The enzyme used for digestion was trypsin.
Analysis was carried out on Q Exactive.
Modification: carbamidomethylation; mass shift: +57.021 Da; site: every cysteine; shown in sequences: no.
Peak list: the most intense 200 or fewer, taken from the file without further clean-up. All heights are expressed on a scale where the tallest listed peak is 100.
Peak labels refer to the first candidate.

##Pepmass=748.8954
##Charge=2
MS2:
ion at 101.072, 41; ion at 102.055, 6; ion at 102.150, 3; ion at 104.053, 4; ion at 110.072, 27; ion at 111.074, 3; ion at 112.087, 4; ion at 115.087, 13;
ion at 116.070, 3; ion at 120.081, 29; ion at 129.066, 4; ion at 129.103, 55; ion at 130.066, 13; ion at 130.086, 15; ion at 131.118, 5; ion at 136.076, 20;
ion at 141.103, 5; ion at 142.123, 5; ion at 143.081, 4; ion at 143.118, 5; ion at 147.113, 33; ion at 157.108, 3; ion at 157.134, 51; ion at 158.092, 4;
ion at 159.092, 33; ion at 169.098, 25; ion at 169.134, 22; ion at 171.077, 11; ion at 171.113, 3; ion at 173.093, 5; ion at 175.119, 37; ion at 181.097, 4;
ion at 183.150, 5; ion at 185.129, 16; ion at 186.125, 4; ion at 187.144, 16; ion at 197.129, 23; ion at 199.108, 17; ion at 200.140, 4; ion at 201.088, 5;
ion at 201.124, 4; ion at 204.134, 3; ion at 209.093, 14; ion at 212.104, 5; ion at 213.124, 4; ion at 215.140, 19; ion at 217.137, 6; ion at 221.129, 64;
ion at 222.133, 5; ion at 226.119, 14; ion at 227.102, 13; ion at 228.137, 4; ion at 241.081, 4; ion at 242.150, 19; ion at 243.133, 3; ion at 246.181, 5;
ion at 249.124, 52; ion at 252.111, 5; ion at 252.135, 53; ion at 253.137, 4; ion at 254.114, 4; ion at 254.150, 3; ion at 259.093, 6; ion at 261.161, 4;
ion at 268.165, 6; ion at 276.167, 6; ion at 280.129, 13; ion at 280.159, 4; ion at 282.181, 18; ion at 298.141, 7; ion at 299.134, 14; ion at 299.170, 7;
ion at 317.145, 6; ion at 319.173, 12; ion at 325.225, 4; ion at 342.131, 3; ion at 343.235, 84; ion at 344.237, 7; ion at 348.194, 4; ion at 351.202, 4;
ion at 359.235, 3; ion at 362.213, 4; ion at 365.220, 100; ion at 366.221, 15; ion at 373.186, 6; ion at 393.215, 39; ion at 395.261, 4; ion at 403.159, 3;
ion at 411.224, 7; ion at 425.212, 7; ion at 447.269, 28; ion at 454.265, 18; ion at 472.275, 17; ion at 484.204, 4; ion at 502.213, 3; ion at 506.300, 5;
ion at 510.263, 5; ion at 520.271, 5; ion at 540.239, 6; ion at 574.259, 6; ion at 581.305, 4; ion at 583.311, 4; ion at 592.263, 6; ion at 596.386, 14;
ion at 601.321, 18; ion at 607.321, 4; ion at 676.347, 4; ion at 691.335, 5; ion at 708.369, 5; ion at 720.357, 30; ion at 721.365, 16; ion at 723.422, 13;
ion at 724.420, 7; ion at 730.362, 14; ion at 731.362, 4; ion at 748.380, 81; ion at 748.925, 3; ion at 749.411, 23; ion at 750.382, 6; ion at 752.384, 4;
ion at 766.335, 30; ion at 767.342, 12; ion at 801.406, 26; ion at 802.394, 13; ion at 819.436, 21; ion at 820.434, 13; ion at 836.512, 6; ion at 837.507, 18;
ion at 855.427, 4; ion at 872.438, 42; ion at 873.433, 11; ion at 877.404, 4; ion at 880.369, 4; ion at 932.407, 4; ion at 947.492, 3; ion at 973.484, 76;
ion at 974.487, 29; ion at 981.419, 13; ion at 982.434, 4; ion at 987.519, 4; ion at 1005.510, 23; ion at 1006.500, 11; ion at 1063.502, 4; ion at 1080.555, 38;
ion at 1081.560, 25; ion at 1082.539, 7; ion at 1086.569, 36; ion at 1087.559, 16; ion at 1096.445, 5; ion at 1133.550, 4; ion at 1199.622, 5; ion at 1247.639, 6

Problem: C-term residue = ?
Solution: Lysine (K).

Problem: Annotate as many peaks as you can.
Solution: 343.24 y3, 973.48 y9, 129.10 y1-H2O, 872.44 y8, 393.22 b4-H2O, 1086.57 y10, 147.11 y1, 974.49 y9 isotope, 801.41 y7, 454.27 y4-H2O, 282.18 internal PAL, 601.32 y5, 199.11 a2, 472.28 y4, 130.09 y1-NH3, 730.36 y6, 209.09 b2-H2O, 227.10 b2, 280.13 b3-H2O, 344.24 y3 isotope, 411.22 b4, 298.14 b3, 102.06 a1, 506.30 b5-H2O, 246.18 y2, 325.23 y3-H2O, 583.31 y5-H2O, 731.36 y6 isotope

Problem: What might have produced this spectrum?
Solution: EPALLTAAEEEPVK
ID confidence: 99%

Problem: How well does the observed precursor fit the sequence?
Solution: The calculated m/z comes out at 748.8958, for an error of -0.5 ppm.

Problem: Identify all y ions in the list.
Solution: y1, y2, y3, y4, y5, y6, y7, y8, y9 and y10.

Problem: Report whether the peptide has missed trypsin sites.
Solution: Zero.